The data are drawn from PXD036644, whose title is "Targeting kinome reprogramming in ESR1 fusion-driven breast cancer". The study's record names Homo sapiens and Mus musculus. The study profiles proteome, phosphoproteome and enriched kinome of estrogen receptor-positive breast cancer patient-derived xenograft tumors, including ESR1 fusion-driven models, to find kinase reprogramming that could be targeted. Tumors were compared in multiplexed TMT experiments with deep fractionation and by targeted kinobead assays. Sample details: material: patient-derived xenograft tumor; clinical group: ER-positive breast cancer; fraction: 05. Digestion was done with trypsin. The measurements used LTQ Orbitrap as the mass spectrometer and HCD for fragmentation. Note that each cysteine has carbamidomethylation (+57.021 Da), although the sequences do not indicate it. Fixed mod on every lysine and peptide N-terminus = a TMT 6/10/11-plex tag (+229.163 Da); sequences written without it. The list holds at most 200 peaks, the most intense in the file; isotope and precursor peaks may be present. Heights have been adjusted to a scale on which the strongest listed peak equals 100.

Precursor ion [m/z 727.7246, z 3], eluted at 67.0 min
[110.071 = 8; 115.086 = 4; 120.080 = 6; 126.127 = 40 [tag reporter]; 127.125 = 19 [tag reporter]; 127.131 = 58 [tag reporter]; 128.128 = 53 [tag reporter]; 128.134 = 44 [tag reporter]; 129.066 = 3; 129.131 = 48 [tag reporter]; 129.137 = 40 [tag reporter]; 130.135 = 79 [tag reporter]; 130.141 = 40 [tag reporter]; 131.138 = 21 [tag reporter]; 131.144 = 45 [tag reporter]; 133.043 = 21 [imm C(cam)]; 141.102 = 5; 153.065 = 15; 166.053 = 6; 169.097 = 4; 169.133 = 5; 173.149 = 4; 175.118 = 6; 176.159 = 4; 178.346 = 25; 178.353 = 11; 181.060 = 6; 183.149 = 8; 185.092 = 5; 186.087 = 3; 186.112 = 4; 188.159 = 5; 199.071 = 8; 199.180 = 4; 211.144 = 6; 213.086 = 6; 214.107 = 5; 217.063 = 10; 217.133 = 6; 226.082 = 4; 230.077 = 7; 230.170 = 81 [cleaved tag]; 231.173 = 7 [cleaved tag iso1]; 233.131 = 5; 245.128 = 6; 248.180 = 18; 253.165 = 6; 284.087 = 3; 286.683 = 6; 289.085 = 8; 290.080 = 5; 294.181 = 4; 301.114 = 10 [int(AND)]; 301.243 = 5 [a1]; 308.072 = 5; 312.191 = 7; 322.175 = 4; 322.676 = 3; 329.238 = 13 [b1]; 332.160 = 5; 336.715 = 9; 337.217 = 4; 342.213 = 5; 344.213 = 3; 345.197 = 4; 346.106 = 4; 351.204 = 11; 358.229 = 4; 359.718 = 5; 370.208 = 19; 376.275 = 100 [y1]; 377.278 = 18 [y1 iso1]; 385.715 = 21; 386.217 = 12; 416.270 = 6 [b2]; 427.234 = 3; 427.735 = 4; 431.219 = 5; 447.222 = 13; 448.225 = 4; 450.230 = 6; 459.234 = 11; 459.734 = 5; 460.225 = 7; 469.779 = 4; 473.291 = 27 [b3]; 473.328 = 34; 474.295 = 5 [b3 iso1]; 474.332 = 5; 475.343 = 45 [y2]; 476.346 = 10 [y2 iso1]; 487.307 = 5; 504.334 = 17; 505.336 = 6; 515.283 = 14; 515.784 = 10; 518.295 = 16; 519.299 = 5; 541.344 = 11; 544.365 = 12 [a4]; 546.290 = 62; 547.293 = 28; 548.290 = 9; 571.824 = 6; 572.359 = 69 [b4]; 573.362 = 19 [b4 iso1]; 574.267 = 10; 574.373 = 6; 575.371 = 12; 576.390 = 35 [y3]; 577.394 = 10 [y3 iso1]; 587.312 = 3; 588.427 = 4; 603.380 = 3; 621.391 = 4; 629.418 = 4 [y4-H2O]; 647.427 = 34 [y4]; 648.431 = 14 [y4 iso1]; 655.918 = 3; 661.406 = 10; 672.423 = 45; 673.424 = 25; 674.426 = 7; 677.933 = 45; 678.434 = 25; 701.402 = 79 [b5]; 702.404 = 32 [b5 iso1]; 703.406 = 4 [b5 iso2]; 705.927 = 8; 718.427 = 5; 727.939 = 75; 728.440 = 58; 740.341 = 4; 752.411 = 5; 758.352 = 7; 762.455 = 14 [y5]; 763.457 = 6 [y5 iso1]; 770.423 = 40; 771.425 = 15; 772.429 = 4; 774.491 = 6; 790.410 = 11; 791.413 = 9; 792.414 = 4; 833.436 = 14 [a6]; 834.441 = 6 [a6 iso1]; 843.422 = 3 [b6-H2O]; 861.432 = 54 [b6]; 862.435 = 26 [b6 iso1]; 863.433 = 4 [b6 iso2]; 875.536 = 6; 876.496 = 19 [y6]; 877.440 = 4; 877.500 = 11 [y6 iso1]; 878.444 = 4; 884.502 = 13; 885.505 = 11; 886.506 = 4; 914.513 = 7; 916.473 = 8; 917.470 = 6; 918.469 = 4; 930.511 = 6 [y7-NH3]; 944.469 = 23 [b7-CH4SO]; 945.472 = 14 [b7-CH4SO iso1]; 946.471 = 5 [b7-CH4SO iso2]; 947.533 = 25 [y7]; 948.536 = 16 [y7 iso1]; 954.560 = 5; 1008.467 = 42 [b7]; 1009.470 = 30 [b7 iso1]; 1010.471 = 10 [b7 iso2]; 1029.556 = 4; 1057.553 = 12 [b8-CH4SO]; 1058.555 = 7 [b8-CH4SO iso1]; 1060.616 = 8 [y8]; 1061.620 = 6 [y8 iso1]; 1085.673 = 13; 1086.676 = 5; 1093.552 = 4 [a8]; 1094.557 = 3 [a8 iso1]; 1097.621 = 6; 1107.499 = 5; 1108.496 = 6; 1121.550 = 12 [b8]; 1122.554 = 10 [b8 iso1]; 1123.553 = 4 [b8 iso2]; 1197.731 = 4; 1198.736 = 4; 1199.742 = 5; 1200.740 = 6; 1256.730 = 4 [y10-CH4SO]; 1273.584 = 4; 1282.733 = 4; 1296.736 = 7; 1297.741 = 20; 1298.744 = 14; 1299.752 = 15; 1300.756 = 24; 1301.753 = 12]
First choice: VSGVECM[Oxidation]IIANDATVK
Est. probability: 0.99
Chemical formula: C87[13C]8H163N21[15N]2O30S2
Precursor mass error: -3.1 ppm
Explained intensity: 53%
Bonds covered: 15 of 15
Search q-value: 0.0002
Observed mass: 2180.152 Da
Residues the ladder does not order: none